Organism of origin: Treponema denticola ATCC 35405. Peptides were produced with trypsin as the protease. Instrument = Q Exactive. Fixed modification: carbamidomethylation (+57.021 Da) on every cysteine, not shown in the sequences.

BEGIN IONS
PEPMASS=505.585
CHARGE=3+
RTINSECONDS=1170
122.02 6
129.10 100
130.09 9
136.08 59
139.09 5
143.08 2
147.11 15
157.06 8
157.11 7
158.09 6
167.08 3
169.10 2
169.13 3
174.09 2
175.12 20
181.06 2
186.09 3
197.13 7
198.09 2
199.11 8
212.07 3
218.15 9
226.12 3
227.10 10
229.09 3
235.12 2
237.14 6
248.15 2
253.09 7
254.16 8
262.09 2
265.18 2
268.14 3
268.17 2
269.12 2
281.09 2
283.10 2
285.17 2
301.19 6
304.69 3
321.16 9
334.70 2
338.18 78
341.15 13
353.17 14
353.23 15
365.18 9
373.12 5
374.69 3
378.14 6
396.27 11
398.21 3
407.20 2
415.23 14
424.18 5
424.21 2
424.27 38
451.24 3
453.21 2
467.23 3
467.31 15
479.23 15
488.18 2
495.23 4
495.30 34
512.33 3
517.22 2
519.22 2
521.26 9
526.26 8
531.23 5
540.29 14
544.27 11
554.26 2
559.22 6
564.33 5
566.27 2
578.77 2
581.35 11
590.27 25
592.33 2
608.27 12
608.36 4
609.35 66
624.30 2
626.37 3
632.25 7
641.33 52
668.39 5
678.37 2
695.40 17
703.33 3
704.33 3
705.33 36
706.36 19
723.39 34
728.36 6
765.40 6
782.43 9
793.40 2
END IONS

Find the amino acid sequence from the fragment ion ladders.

The precursor is at m/z 505.585, its charge is 3+, and its neutral mass is 1513.733 Da.

Starting from water plus a proton (19.018), the y series reads from the C-terminus:
y1 147.11: +128.09 = K
y2 218.15: +71.04 = A
y3 365.18: +147.03 = M(+15.99)
y4 479.23: +114.05 = N
y5 608.27: +129.04 = E
y6 705.33: +97.06 = P
Intact peptide (MH+) less the final y ion: 809.41 = an unread stretch

b-ion series, N-terminus onward, starting at 1.007 (a proton):
b2 254.16: +253.15 = a gap (could be P + R, in either order)
b3 353.23: +99.07 = V
b4 424.27: +71.04 = A
b5 495.30: +71.03 = A
b6 609.35: +114.05 = N
b7 723.39: +114.04 = N

b 723.39 plus y 705.33 differs from the neutral mass plus two protons by 87.03 = S

Partial sequence: {253.15}VAANNSPENM[Oxidation]AK.

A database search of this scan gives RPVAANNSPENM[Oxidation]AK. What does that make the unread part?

253.15 Da is RP, whose residues add up to 253.154.
Whole peptide: calculated 1513.731 Da, measured 1513.733.

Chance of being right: 0.99
Identified fragments: {"147.11": "y1+", "218.15": "y2+", "365.18": "y3+", "479.23": "y4+", "608.27": "y5+", "705.33": "y6+", "353.17": "y6++", "254.16": "b2+", "353.23": "b3+", "424.27": "b4+", "495.30": "b5+", "248.15": "b5++", "609.35": "b6+", "723.39": "b7+", "129.10": "y1-H2O+", "130.09": "y1-NH3+", "301.19": "y3-CH4SO+", "415.23": "y4-CH4SO+", "544.27": "y5-CH4SO+", "590.27": "y5-H2O+", "641.33": "y6-CH4SO+", "728.36": "y7-CH4SO+", "237.14": "b2-NH3+", "793.40": "b8-NH3+", "396.27": "a4+", "467.31": "a5+", "581.35": "a6+", "695.40": "a7+", "268.17": "internal-PVA", "341.15": "internal-PEN", "488.18": "internal-PENM[Oxidation]", "559.22": "internal-PENM[Oxidation]A"}